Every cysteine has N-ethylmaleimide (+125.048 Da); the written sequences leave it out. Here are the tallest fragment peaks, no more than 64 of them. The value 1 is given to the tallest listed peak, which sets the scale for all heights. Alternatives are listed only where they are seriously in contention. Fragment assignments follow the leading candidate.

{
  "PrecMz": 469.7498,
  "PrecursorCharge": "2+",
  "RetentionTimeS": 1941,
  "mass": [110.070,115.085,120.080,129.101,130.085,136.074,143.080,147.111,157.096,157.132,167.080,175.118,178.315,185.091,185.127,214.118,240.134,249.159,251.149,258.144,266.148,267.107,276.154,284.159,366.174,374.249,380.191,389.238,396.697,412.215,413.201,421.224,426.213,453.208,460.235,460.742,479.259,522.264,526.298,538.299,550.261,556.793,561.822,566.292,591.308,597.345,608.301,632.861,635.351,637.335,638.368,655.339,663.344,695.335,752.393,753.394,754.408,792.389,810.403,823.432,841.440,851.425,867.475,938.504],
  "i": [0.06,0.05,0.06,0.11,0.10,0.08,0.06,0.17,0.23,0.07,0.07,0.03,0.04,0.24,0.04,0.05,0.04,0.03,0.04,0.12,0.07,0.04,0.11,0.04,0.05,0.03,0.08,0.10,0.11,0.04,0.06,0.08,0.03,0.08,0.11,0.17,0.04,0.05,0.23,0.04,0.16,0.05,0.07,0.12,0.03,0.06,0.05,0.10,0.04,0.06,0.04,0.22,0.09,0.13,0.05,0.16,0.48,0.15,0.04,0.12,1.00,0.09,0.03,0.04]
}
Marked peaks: 147.111: y1; 276.154: y2; 389.238: y3; 526.298: y4; 655.339: y5; 754.408: y6; 841.440: y7; 421.224: y7^2+; 185.091: b2; 284.159: b3; 413.201: b4; 550.261: b5; 663.344: b6; 792.389: b7; 396.697: b7^2+; 129.101: y1-H2O; 130.085: y1-NH3; 258.144: y2-H2O; 637.335: y5-H2O; 823.432: y7-H2O; 412.215: y7-H2O^2+; 167.080: b2-H2O; 266.148: b3-H2O; 157.096: a2; 522.264: a5; 635.351: a6; 460.742: precursor-H2O^2+; 251.149: internal HL; 267.107: internal EH; 366.174: internal VEH; 380.191: internal EHL; 453.208: internal SVEH; 479.259: internal VEHL; 110.070: imm(H)
Candidate: PSVEHLEK, probability 0.99
Matched intensity: 72%
Backbone bonds with an ion: 7 of 7
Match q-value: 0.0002
Order not shown by the fragments: none

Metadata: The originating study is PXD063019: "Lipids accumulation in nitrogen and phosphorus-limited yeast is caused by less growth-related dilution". The study covers Yarrowia lipolytica and Rhodotorula toruloides. Sample details: strain: IFO0880; material: cells; method: label-free data-dependent acquisition, Orbitrap Fusion Lumos. Protease: trypsin. Fragmentation by HCD.